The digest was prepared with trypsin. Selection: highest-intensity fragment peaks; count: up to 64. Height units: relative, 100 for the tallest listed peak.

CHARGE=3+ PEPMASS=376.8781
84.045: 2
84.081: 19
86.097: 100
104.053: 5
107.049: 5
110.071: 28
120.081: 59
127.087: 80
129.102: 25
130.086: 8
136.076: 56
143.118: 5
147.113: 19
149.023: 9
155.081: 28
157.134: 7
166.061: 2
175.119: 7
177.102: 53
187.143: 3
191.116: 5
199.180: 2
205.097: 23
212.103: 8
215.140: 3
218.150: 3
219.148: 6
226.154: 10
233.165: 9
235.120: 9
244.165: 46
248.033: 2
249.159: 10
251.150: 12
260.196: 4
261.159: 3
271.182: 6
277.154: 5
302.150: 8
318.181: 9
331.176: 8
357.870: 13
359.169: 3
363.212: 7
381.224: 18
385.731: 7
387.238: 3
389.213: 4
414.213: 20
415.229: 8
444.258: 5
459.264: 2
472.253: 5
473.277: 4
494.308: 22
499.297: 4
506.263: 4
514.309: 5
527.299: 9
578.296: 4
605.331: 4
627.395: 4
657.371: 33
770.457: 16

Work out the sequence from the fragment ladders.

Converting the precursor at m/z 376.8781 (3+) to neutral mass gives 1127.612 Da.

y ions in order from the C-terminus, measured from water plus a proton (19.018):
y1 147.113: +128.095 = K
y2 244.165: +97.052 = P
y3 381.224: +137.059 = H
y4 494.308: +113.084 = L/I
y5 657.371: +163.063 = Y
y6 770.457: +113.086 = L/I
Spacing between the final y ion and MH+: 358.16 = an unresolved gap

b ladder, starting at 1.007 for a proton, read from the N-terminus:
b2 155.081: +154.074 = a gap that could be G + P
b3 212.103: +57.022 = G
b4 359.169: +147.066 = F
b5 472.253: +113.084 = L/I

These singly charged ions give only part of the sequence: [154.074 Da]GFLYLHPK. L is written for L/I.

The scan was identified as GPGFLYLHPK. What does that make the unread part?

154.074 Da is GP, whose residues add up to 154.074.
Total: 1127.613 Da calculated, 1127.612 Da from the precursor.

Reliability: 99%
Fragment assignments: 86.097 -> Imm-L/I, 127.087 -> a2, 120.081 -> Imm-F, 136.076 -> Imm-Y, 177.102 -> int GF-CO, 244.165 -> y2, 657.371 -> y5, 110.071 -> Imm-H, 155.081 -> b2, 129.102 -> y1-H2O, 205.097 -> int GF, 494.308 -> y4, 414.213 -> int YLH, 84.081 -> Imm-K-NH3, 147.113 -> y1, 381.224 -> y3, 770.457 -> y6, 357.870 -> y9+++, 251.150 -> int LH, 226.154 -> y2-H2O, 249.159 -> int LY-CO, 233.165 -> int FL-CO, 235.120 -> int HP, 318.181 -> int GFL, 527.299 -> int LYLH, 212.103 -> b3, 302.150 -> int PGF, 130.086 -> y1-NH3, 331.176 -> a4, 385.731 -> y6++, 363.212 -> y3-H2O, 444.258 -> a5, 191.116 -> y3++, 472.253 -> b5, 277.154 -> int LY, 578.296 -> int PGFLY, 261.159 -> int FL, 359.169 -> b4, 459.264 -> y7++